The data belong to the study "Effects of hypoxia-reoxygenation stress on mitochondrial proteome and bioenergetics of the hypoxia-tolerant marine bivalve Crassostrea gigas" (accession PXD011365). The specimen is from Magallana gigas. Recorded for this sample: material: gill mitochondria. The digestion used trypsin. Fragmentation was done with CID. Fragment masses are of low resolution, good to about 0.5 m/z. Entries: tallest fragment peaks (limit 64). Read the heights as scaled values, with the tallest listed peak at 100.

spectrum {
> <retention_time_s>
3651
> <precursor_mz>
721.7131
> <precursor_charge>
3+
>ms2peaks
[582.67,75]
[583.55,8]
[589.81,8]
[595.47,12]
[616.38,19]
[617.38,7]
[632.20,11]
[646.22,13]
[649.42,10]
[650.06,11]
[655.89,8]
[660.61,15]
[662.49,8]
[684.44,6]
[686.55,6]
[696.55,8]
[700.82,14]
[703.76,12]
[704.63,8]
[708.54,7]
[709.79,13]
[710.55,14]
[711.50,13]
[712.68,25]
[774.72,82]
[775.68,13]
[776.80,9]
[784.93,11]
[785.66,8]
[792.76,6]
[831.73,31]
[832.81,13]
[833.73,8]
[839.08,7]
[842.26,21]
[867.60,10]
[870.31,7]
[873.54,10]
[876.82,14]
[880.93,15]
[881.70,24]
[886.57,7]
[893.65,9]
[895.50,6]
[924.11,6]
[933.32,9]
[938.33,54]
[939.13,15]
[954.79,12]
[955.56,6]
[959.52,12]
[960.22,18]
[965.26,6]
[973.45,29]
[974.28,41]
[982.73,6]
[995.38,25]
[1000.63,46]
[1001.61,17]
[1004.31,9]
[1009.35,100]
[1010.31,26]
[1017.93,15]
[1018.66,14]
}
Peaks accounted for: y6+ = 616.38; y13++ = 784.93; y16++ +PLE = 954.79; y17++ +V = 1004.31; b5+ = 595.47; b10++ = 660.61; b12++ +ID = 774.72; b13++ +N = 831.73; b14++ +V = 880.93; b15++ +N = 938.33; b17++ +AA = 1009.35; y10++ or b9++ = 582.67; y9+ or b8+ = 1000.63; y6+ isotope = 617.38
First choice: RVPLEEFEYRIDNVNAAK
Certainty: very high
Modifications: none | Elemental formula: C96H151N27O30 | Bond coverage: 9 of 17 | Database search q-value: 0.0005 | Measured neutral mass: 2162.117 Da | Order not fixed by the main ion series: P3-E5, E6-R10, I11-D12